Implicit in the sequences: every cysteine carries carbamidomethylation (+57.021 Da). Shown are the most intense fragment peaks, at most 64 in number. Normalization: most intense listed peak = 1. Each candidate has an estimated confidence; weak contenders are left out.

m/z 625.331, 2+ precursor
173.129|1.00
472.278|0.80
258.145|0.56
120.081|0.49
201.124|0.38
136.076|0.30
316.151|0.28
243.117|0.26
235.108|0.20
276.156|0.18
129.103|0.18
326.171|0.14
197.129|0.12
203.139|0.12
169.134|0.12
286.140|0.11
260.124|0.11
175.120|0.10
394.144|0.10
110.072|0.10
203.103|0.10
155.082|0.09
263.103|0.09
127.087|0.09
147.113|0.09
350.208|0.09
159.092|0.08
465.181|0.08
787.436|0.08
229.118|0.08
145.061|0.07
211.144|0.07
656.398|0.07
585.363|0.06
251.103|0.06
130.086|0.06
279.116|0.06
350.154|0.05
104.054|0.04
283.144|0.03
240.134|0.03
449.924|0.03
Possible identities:
- SLDFMAIPVEK (prob. 99%)
Modifications: none; Matched intensity: 75%; Bond coverage: 8 of 10; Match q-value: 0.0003; Source protein: Alpha-2-macroglobulin (A2M, F6QAD8); Location: 826-836; Protein's organism: Equus caballus; Observed mass: 1248.647 Da; Cleavage: one end was not made by the enzyme
Marked peaks:
173.129|1.00 [a(2)]
472.278|0.80 [y(4)]
258.145|0.56 [y(2)-H2O]
120.081|0.49 [immonium F]
201.124|0.38 [b(2)]
136.076|0.30 [none]
316.151|0.28 [b(3)]
243.117|0.26 [none]
235.108|0.20 [internal DF-CO]
276.156|0.18 [y(2)]
129.103|0.18 [y(1)-H2O]
326.171|0.14 [internal PVE]
197.129|0.12 [internal PV]
203.139|0.12 [none]
169.134|0.12 [internal PV-CO]
286.140|0.11 [none]
260.124|0.11 [none]
175.120|0.10 [none]
394.144|0.10 [internal DFM]
110.072|0.10 [none]
203.103|0.10 [none]
155.082|0.09 [none]
263.103|0.09 [internal DF]
127.087|0.09 [none]
147.113|0.09 [y(1)]
350.208|0.09 [none]
159.092|0.08 [none]
465.181|0.08 [internal DFMA]
787.436|0.08 [y(7)]
229.118|0.08 [internal LD]
145.061|0.07 [none]
211.144|0.07 [internal IP]
656.398|0.07 [y(6)]
585.363|0.06 [y(5)]
251.103|0.06 [none]
130.086|0.06 [y(1)-NH3]
279.116|0.06 [internal FM]
350.154|0.05 [internal FMA]
104.054|0.04 [immonium M]
283.144|0.03 [none]
240.134|0.03 [none]
449.924|0.03 [none]

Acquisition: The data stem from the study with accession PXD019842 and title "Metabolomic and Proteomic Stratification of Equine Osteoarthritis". The sample under study is from Equus caballus. Sample conditions: material: synovial fluid; extract: ProteoMiner depleted. Digestion protease: trypsin. Measured on Q Exactive.